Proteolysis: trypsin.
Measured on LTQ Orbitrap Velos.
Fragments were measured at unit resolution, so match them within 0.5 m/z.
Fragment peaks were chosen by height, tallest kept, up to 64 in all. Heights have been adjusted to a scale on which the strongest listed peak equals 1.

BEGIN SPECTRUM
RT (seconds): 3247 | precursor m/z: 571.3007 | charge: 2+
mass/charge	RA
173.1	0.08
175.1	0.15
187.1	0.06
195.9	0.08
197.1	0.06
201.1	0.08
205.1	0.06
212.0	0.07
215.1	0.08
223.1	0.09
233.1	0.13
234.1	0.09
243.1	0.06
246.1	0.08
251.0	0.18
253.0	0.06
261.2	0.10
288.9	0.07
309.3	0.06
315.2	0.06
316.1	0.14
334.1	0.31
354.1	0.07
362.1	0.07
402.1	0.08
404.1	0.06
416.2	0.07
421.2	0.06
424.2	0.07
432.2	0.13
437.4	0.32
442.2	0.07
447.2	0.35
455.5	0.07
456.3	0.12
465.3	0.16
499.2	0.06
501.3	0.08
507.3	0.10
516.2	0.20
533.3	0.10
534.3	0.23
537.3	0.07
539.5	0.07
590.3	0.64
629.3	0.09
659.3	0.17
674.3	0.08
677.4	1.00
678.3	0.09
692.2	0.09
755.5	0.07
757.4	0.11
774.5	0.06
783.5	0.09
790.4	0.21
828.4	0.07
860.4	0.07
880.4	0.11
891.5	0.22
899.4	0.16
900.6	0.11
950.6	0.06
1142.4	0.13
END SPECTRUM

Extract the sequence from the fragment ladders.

The precursor appears at m/z 571.3007 with charge 2+; its neutral mass is 1140.587 Da.

The y-ion series, read from the C-terminus, with a start of 19.018 (water plus a proton):
y1 175.1: +156.1 = R
y2 246.1: +71.0 = A
y? 432.2: +186.1 = possibly W, or A + D, or E + G, or S + V
y? 533.3: +101.1 = T
y? 590.3: +57.0 = G
y? 677.4: +87.1 = S
y? 790.4: +113.0 = L/I
y? 891.5: +101.1 = T
Between the last y ion and the whole peptide (MH+): 250.1 = possibly H + L/I, or S + Y

b ions, from the N-terminus, starting at a proton (1.007):
b2 251.0: +250.0 = possibly H + L/I, or S + Y
b4 465.3: +214.3 = possibly D + V, or L/I + T

Sequence with mass gaps: (250.0 Da)TLSGT(186.1 Da)AR. Each L may be isoleucine.

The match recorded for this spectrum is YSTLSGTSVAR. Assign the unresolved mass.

YS weighs 250.095, for the gap of 250.0.
SV weighs 186.100, for the gap of 186.1.
The whole peptide comes to 1140.578 Da, against 1140.587 measured.

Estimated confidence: secure, 99%
Annotation:
ion	m/z
y(1)+ +R	175.1
y(2)+ +A	246.1
y(4)+ +SV	432.2
y(5)+ +T	533.3
y(6)+ +G	590.3
y(7)+ +S	677.4
y(8)+ +L	790.4
y(9)+ +T	891.5
b(2)+ +YS	251.0
b(4)+ +TL	465.3
y(5)-NH3+	516.2
y(7)-H2O+	659.3
y(9)-H2O++	437.4
b(2)-H2O+	233.1
b(3)-H2O+	334.1
b(4)-H2O+	447.2
b(5)-H2O+	534.3
a(2)+	223.1
y(7)+ iso1	678.3